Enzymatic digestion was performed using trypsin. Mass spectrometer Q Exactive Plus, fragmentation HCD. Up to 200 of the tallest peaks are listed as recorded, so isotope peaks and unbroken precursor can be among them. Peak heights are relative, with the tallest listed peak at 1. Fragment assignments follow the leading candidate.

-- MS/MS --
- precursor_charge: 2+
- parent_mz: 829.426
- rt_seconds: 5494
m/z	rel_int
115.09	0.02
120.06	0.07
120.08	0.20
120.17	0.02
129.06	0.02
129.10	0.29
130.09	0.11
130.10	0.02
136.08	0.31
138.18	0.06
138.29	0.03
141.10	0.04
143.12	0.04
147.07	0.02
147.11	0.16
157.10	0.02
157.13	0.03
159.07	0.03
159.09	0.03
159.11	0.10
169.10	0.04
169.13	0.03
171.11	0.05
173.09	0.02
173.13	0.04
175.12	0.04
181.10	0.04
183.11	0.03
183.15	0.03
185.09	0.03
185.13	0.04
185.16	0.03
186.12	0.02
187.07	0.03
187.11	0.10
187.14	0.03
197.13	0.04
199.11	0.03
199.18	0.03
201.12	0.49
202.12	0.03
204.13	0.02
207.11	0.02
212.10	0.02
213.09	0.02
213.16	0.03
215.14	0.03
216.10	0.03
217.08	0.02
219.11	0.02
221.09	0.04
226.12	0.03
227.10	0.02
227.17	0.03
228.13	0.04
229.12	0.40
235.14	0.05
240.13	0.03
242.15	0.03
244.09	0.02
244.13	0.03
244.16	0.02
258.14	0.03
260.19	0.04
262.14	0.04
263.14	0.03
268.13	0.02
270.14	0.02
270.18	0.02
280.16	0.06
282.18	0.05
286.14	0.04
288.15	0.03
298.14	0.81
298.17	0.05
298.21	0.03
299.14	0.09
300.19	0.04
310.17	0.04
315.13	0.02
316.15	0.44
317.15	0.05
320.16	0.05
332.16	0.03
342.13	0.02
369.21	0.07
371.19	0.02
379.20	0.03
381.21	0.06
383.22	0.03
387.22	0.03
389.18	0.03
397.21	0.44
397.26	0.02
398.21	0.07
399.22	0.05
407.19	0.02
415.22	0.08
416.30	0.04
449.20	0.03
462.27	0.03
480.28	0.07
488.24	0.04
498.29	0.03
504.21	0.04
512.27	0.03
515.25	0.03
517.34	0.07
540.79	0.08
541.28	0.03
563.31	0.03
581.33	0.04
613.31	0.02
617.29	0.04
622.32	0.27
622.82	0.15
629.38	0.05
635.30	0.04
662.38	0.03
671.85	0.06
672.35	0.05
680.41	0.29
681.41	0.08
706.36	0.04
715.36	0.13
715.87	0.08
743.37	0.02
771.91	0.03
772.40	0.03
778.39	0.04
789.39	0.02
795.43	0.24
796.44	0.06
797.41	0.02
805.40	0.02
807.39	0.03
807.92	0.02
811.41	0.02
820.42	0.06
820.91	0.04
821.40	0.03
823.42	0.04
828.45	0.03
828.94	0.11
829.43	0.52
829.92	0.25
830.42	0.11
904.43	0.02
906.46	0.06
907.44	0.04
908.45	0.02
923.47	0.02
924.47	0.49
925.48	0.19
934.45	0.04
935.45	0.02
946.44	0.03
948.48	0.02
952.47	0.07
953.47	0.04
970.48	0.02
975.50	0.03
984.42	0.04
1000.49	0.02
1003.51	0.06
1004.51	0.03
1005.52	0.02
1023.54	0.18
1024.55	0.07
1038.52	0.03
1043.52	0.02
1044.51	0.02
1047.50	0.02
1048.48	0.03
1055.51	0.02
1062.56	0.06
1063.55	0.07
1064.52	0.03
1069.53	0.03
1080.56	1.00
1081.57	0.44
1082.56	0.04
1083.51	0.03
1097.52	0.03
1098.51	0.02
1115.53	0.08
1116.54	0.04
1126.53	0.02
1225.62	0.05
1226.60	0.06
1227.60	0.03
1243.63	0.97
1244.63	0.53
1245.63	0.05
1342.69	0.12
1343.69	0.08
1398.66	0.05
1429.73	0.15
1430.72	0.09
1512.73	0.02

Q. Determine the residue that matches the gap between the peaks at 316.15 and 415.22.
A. The gap comes to 99.07. The residue that fits is valine (V), residue mass 99.07.

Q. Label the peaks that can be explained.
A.
147.11 → y1
260.19 → y2
416.30 → y3
517.34 → y4
680.41 → y5
795.43 → y6
924.47 → y7
1023.54 → y8
512.27 → y8^2
1080.56 → y9
540.79 → y9^2
1243.63 → y10
622.32 → y10^2
1342.69 → y11
671.85 → y11^2
1429.73 → y12
715.36 → y12^2
771.91 → y13^2
229.12 → b2
316.15 → b3
415.22 → b4
635.30 → b6
1398.66 → b12
129.10 → y1-18
130.09 → y1-17
906.46 → y7-18
907.44 → y7-17
1062.56 → y9-18
1225.62 → y10-18
1226.60 → y10-17
613.31 → y10-18^2
706.36 → y12-18^2
298.14 → b3-18
397.21 → b4-18
617.29 → b6-18
201.12 → a2
288.15 → a3
387.22 → a4
820.42 → parent-18^2
820.91 → parent-17^2
157.10 → internal GV
159.11 → internal SV-28
169.10 → internal SV-18
187.11 → internal SV
221.09 → internal YG
235.14 → internal VY-28
263.14 → internal VY
268.13 → internal GVE-18
282.18 → internal LSV-18
286.14 → internal GVE
300.19 → internal LSV
320.16 → internal VYG
407.19 → internal SVYG
449.20 → internal YGVE
136.08 → Imm-Y
130.10 → y1-18+i
202.12 → a2+i
299.14 → b3-18+i
317.15 → b3+i
398.21 → b4-18+i
541.28 → y9^2+i
622.82 → y10^2+i
672.35 → y11^2+i
681.41 → y5+i
715.87 → y12^2+i
796.44 → y6+i
908.45 → y7-17+i
925.48 → y7+i
1024.55 → y8+i
1081.57 → y9+i
1227.60 → y10-17+i
1244.63 → y10+i
1245.63 → y10+2i
1343.69 → y11+i

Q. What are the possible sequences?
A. DLSVYGVEDYTRIK
Confidence in the match: 99%

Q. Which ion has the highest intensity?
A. Peak at m/z 1080.56, assigned y9: the last 9 residues (GVEDYTRIK), charge 1+.